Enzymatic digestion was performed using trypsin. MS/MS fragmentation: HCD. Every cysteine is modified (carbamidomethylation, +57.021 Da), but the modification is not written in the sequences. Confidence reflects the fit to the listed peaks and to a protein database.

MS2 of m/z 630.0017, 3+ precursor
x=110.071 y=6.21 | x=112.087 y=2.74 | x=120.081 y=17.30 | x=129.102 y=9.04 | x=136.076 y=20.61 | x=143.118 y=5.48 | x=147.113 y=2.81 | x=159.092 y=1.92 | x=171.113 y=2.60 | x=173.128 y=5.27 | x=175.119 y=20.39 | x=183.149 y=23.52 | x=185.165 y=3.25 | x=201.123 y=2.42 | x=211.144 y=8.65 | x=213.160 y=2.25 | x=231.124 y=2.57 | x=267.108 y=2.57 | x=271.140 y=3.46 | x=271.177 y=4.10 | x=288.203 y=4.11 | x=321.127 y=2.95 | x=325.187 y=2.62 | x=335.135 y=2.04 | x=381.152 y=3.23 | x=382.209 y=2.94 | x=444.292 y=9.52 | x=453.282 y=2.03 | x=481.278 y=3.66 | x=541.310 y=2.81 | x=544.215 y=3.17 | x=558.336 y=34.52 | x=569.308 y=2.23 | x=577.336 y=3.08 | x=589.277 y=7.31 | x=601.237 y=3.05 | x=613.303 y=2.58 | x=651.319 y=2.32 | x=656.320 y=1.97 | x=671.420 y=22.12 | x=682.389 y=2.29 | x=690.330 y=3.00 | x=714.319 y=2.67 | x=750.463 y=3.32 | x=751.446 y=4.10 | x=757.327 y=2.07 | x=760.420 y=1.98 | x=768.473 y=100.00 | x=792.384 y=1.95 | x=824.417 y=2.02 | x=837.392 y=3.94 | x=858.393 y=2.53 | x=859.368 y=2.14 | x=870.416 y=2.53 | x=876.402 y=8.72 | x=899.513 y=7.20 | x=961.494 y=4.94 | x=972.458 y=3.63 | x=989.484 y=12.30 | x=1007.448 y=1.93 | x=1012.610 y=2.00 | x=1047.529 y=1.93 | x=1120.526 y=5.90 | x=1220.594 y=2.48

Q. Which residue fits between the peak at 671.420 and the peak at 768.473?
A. Gap of 97.053 observed, consistent with residue mass 97.053 for proline (P).

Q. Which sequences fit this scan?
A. FKHENYGLMPLNGVLR (0.98)

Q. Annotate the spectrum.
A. y1 = 175.119; y2 = 288.203; y4 = 444.292; y5 = 558.336; y6 = 671.420; y7 = 768.473; y8 = 899.513; b5 = 656.320; b7 = 876.402; b8 = 989.484; b9 = 1120.526; y2-NH3 = 271.177; y5-NH3 = 541.310; y7-NH3 = 751.446; b7-H2O = 858.393; b7-NH3 = 859.368; b8-NH3 = 972.458; b14-NH3^2 = 792.384; a8 = 961.494; int(GL-CO) = 143.118; int(GL) = 171.113; int(PL-CO) = 183.149; int(VL-CO) = 185.165; int(PL) = 211.144; int(VL) = 213.160; int(HE) = 267.108; int(NGV) = 271.140; int(PLN) = 325.187; int(NYG) = 335.135; int(HEN) = 381.152; int(PLNG) = 382.209; int(PLNGV) = 481.278; int(HENY) = 544.215; imm(H) = 110.071; imm(R-NH3) = 112.087; imm(F) = 120.081; imm(Y) = 136.076